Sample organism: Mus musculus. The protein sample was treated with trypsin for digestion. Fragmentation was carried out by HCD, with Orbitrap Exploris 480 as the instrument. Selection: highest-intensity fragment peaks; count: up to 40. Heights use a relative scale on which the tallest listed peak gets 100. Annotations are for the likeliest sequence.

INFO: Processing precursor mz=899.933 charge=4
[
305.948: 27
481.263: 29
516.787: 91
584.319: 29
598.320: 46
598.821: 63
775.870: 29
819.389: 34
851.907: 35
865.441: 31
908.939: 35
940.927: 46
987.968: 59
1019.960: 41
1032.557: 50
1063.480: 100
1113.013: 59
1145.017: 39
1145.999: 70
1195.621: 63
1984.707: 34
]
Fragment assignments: b8++ = 481.26; b9++ = 516.79; b10++ = 598.32; b10++ isotope = 598.82; y13++ = 775.87; y14++ = 819.39; y16++ = 940.93; y18-CH4SO++ = 987.97; y18++ = 1019.96; b9+ = 1032.56; y19++ = 1063.48; y20-CH4SO++ = 1113.01; y20++ = 1145.02; b10+ = 1195.62
Peptide candidates:
1. AFIHHELLAYLYSSADQSSLM[Oxidation]EESAEQAQRR (0.90)
Modified residues: oxidation on M21
Calculated mass: 3595.7002 Da
Share of listed intensity explained: 74%
Bonds covered: 9 of 30
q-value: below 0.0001
Taxon: Mus musculus
Residues whose order the peaks leave open: A1-L8, S14-A15, D16-Q17, S19-R31